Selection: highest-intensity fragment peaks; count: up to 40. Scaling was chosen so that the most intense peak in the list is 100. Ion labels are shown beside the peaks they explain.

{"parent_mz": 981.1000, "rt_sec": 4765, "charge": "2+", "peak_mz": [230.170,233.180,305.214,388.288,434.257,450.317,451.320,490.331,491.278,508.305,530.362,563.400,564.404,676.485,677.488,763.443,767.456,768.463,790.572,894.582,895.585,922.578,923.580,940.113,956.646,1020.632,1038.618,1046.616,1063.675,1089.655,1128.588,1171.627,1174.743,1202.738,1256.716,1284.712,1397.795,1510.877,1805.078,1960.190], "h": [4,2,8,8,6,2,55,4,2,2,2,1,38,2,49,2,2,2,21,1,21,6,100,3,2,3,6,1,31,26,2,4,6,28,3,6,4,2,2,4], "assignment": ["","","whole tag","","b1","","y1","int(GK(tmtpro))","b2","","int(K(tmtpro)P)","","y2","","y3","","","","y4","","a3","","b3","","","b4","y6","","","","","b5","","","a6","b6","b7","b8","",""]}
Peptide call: (tmtpro)-EGK(tmtpro)PC(triox)IIIK(tmtpro)
Chance of being right: 0.90
Molecular formula: C69[13C]21H156N14[15N]6O24S
Calculated monoisotopic mass: 1960.1849 Da
Explained intensity: 71%
Cleavages seen: 8 of 8
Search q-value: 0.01
Protein match: Sodium/potassium-transporting ATPase subunit beta-1 (Atp1b1, P07340)
Location: 171-179
Organism: Rattus norvegicus
Stretches of unproven order: none

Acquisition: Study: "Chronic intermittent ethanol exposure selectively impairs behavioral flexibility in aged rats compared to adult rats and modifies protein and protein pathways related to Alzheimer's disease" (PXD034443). Source species: Rattus norvegicus. Proteolysis: trypsin. Mass spectrometer used: Q Exactive HF.